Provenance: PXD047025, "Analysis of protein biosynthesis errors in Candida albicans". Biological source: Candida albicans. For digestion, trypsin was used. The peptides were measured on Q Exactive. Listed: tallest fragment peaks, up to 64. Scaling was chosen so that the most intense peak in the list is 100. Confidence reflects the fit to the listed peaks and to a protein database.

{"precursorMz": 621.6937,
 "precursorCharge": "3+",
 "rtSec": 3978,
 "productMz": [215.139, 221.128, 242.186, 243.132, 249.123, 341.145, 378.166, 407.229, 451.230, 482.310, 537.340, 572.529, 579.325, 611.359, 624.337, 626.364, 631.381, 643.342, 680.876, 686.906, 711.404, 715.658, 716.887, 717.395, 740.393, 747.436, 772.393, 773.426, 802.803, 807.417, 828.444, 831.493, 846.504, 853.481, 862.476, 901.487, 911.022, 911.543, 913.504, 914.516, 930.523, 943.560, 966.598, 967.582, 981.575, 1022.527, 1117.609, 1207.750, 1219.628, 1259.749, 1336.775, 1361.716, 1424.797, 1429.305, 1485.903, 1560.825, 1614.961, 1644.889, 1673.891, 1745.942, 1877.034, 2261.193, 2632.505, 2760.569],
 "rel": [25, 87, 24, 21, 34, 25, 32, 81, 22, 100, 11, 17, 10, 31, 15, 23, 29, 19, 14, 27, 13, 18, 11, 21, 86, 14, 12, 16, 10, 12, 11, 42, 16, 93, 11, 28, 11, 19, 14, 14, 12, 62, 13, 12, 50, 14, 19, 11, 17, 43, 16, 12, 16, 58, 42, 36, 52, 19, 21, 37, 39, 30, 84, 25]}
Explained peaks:
- 407.23: y3 +PYK
- 747.44: y6 +NLI
- 846.50: y7 +V
- 943.56: y8 +P
- 1259.75: y11 +TSK
- 686.91: y12 2+ +L
- 1485.90: y13 +I
- 1614.96: y14 +E
- 249.12: b2 +TF
- 378.17: b3 +E
- 221.13: a2
- 537.34: PVNLI internal
Putative peptide: TFEILTSKPVNLIPYK
Assignment confidence: secure
Mods: none
Formula: C89H143N19O24
Mass error: +2.1 ppm
Backbone bonds with an ion: 8 of 15
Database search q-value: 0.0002
Protein match: Protein AF-9 homolog (YAF9, Q59LC9)
Protein's organism: Candida albicans
Observed mass: 1862.059 Da